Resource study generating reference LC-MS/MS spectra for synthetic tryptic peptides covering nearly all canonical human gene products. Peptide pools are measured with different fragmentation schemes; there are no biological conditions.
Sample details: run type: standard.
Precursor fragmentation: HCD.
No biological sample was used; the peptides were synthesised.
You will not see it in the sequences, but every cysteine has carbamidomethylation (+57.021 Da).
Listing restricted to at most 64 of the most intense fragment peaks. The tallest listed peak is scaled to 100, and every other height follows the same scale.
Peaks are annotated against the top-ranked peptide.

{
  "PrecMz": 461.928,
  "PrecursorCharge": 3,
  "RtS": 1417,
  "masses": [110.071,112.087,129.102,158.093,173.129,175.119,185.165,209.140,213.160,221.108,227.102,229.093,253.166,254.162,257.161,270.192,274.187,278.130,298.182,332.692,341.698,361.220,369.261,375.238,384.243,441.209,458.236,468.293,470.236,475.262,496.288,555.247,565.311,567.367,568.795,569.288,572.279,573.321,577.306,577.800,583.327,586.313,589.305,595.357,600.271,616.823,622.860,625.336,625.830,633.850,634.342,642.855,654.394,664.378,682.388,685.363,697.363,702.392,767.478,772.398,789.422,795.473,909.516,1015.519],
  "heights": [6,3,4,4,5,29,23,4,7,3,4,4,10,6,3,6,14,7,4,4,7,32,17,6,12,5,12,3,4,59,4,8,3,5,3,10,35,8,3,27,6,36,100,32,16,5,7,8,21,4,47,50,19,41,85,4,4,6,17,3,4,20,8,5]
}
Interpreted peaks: [(175.12, "y1"), (274.19, "y2"), (361.22, "y3"), (475.26, "y4"), (589.31, "y5"), (702.39, "y6"), (789.42, "y7"), (1015.52, "y9"), (586.31, "y10++"), (642.86, "y11++"), (213.16, "b2"), (369.26, "b3"), (595.36, "b5"), (298.18, "b5++"), (682.39, "b6"), (341.70, "b6++"), (795.47, "b7"), (909.52, "b8"), (158.09, "y1-NH3"), (257.16, "y2-NH3"), (458.24, "y4-NH3"), (572.28, "y5-NH3"), (685.36, "y6-NH3"), (772.40, "y7-NH3"), (577.31, "y10-H2O++"), (577.80, "y10-NH3++"), (633.85, "y11-H2O++"), (634.34, "y11-NH3++"), (664.38, "b6-H2O"), (332.69, "b6-H2O++"), (185.17, "a2"), (654.39, "a6"), (767.48, "a7"), (227.10, "PE internal"), (229.09, "NN internal"), (254.16, "RP internal"), (270.19, "LR internal"), (470.24, "RPES internal"), (496.29, "LRPE internal"), (112.09, "imm. R-NH3")]
Ranking:
* VLRPESLNNSVR (confidence 99%)
Modified residues: none | Molecular formula: C58H102N20O19 | Measured neutral mass: 1382.762 Da | Order not shown by the fragments: P4-E5